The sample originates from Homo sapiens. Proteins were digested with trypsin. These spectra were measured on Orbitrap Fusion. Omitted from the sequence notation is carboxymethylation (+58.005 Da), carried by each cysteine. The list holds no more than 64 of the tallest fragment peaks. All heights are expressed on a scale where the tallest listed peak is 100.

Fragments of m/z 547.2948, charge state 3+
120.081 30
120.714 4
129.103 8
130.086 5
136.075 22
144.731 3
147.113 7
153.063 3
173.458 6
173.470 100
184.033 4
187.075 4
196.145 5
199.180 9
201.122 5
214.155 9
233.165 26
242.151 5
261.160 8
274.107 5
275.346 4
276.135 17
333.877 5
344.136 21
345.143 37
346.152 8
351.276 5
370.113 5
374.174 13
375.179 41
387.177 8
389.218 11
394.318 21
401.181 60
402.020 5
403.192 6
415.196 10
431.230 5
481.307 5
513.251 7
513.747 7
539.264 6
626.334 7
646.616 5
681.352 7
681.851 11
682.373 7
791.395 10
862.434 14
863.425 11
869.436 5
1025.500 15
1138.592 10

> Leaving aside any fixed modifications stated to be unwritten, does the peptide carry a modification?
No reportable modification.

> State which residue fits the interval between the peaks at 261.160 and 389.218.
The observed gap, 128.058, agrees with the residue mass of glutamine (Q), 128.059.

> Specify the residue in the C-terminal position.
It is lysine (K).

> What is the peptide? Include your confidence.
IFQILYANEGESKK
Chance of being right: 0.99

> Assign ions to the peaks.
120.08: Imm-F | 233.17: a2 | 136.08: Imm-Y | 1025.50: y9 | 862.43: y8 | 389.22: b3 | 681.85: y12-NH3 2+ | 1138.59: y10 | 791.40: y7 | 129.10: y1-H2O | 261.16: b2 | 626.33: y11 2+ | 681.35: y12-H2O 2+ | 513.25: y9 2+ | 147.11: y1 | 274.11: GES internal | 130.09: y1-NH3

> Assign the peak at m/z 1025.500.
The ion y9 accounts for m/z 1025.500: the last 9 residues (YANEGESKK), charge 1+.

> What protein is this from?
Rho-associated protein kinase 2 (ROCK2, O75116), residues 1227 to 1240.